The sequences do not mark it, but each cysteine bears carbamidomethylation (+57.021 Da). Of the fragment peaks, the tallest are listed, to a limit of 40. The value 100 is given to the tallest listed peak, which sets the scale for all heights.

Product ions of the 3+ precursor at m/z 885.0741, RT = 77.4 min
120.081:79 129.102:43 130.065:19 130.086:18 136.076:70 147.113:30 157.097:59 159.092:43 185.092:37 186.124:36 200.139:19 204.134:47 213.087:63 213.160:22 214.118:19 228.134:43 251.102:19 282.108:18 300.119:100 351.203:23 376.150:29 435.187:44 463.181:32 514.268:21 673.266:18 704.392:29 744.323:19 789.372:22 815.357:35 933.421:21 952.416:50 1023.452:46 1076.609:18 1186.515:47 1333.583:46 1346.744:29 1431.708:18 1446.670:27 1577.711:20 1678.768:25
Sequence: SPDYLNVWTMLFYAHADDYFGK [confident, 99%]
Mods: none | Matched intensity: 86% | Bond coverage: 17 of 21 | Neutral mass: 2652.200 Da | Order not shown by the fragments: S1-P2, L5-V7
Peaks accounted for:
120.081,F immonium
129.102,y1-H2O
130.086,y1-NH3
136.076,Y immonium
147.113,y1
157.097,a2
159.092,W immonium
185.092,b2
186.124,y2-H2O
200.139,LN-CO internal
204.134,y2
213.087,PD internal
214.118,NV internal
228.134,LN internal
282.108,b3-H2O
300.119,b3
351.203,y3
376.150,PDY internal
435.187,a4
463.181,b4
514.268,y4
744.323,y6
789.372,b7
815.357,y7
952.416,y8
1023.452,y9
1186.515,y10
1333.583,y11
1446.670,y12
1577.711,y13
1678.768,y14

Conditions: Protease for the digest: trypsin. Instrument used: Orbitrap Exploris 480. Fragmentation used: HCD.